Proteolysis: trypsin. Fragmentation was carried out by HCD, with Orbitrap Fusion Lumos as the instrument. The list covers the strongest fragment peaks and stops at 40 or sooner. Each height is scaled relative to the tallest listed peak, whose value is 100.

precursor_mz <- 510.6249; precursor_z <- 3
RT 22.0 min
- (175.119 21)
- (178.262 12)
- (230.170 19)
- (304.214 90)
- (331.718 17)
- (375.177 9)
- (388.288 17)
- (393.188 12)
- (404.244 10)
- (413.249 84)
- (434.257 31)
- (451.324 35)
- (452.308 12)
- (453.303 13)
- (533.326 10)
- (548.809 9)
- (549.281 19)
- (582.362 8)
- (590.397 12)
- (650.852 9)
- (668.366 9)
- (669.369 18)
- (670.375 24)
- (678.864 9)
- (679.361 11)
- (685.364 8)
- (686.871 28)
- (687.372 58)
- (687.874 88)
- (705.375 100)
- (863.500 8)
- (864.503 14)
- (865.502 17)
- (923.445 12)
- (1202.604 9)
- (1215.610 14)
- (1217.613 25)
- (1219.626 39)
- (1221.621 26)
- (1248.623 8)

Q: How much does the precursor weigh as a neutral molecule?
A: 1528.853 Da [(m/z − 1.00728) × 3].

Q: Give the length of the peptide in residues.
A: A total of 7 residues.

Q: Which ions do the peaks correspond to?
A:
451.324	y1
304.214	y2++
413.249	y3++
548.809	y6++
434.257	b1
533.326	b2
705.375	b4
923.445	b5
590.397	y2-NH3
375.177	int(W[+31.9898]R)

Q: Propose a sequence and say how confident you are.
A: [+304.2071]-EVGDW[+31.9898]RK[+304.2071]
Match confidence: 0.90
Other possibilities: none

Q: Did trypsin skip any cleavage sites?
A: 1, C-terminal to R6.

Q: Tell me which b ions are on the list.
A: b1, b2, b4 and b5.

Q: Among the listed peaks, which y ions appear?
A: y1, y2, y3 and y6.